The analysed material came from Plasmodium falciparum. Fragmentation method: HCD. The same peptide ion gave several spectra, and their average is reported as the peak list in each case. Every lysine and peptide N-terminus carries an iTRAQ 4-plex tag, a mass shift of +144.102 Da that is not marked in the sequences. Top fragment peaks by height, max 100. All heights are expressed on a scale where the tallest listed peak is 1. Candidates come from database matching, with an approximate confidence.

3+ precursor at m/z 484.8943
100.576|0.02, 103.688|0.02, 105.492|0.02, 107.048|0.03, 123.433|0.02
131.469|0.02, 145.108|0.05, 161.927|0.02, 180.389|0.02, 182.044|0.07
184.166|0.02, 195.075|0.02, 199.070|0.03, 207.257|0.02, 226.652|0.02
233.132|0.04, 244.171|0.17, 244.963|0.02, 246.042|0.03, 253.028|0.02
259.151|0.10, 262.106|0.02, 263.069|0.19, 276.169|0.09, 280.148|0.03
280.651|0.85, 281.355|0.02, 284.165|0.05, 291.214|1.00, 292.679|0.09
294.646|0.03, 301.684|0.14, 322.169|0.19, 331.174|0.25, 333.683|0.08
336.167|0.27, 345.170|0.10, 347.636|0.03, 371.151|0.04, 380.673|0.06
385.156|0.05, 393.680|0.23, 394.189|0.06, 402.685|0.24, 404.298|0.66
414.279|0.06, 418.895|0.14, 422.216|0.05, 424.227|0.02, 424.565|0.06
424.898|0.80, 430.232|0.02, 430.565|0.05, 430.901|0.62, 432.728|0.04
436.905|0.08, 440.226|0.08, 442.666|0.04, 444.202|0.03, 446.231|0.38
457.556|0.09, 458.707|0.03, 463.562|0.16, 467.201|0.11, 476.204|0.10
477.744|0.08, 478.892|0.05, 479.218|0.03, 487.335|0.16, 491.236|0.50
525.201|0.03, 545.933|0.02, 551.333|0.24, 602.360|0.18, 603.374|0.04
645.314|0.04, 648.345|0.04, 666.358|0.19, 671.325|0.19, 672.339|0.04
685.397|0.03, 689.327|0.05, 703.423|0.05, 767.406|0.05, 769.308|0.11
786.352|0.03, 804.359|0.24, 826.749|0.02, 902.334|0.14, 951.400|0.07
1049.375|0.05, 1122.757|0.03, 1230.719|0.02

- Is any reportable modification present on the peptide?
  Yes, it is modified: phosphorylation on S3 and oxidation on M7.

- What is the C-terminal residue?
  Residue: lysine (K).

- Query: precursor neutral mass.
  The neutral mass is 1451.661 Da, from (m/z − 1.00728) × 3.

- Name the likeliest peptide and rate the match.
  NYS[Phospho]PTDM[Oxidation]IK, probability 99%

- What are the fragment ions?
  291.214 is y1, 404.298 is y2, 551.333 is y3, 276.169 is y3^2+, 666.358 is y4, 333.683 is y4^2+, 767.406 is y5, 432.728 is y6^2+, 259.151 is b1, 422.216 is b2, 902.334 is b6, 1049.375 is b7, 487.335 is y3-CH4SO, 244.171 is y3-CH4SO^2+, 602.360 is y4-CH4SO, 648.345 is y4-H2O, 301.684 is y4-CH4SO^2+, 491.236 is b3-H3PO4, 769.308 is b5-H2O, 804.359 is b6-H3PO4, 951.400 is b7-H3PO4, 463.562 is p-CH4SO^3+, 478.892 is p-H2O^3+, 479.218 is p-NH3^3+, 145.108 is whole tag